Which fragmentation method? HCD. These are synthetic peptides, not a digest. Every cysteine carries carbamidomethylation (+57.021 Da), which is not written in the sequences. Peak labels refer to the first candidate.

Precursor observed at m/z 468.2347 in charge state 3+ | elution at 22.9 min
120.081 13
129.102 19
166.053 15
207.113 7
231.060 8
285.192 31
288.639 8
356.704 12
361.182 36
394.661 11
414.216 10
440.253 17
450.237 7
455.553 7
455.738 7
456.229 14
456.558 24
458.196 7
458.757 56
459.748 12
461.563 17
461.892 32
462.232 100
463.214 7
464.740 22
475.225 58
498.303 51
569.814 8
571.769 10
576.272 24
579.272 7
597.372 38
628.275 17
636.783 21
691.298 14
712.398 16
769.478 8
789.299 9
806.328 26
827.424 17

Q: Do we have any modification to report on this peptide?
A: No, none.

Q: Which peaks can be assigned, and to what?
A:
231.060  internal-DD
288.639  y5^2
356.704  b6^2
361.182  y3
394.661  y7-H2O^2
414.216  b7^2
455.738  b8-H2O^2
456.229  b8-NH3^2
458.196  y4-NH3
462.232  prec-H2O^3
464.740  b8^2
475.225  y4
498.303  b4
576.272  y5
597.372  b5
691.298  y6
712.398  b6
789.299  y7-NH3
806.328  y7
827.424  b7

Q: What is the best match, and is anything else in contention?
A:
1. LRDLVDDTNGER (high)